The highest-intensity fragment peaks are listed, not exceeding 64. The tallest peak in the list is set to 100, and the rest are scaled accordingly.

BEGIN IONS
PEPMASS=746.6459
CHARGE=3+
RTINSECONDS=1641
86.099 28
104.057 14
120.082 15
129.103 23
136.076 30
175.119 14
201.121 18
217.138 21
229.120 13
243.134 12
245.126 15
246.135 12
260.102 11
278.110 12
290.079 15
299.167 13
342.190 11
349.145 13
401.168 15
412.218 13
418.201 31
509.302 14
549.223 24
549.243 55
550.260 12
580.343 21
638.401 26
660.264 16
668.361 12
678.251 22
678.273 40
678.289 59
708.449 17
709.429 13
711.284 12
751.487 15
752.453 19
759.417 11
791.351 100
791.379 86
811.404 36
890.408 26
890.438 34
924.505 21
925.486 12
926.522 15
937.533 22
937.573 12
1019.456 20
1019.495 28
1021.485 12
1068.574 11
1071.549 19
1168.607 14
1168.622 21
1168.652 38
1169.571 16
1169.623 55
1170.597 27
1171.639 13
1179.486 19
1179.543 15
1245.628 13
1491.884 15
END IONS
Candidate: GVEDFYNAYC(+57.02)EVLEMQDR
Confidence: probable, 90%
Modifications: carbamidomethylation on C10
Monoisotopic mass: 2236.9405 Da
Share of listed intensity explained: 30%
Cleavages seen: 8 of 17
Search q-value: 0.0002
Residues whose order the peaks leave open: G1-D4, F5-C10, Q16-D17
What each peak is:
y1	175.119
y3	418.201
y4	549.243
y5	678.289
y6	791.379
y7	890.438
y8	1019.495
b4	401.168
y5-H2O	660.264
a2	129.103
imm. L/I	86.099
imm. F	120.082
imm. Y	136.076

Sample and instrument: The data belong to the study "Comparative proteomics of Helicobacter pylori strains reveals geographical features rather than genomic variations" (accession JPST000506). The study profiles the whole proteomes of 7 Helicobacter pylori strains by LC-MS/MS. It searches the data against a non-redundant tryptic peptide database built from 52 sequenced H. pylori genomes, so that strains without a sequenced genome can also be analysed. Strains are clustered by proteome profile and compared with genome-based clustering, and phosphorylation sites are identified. Proteolytic enzyme: trypsin.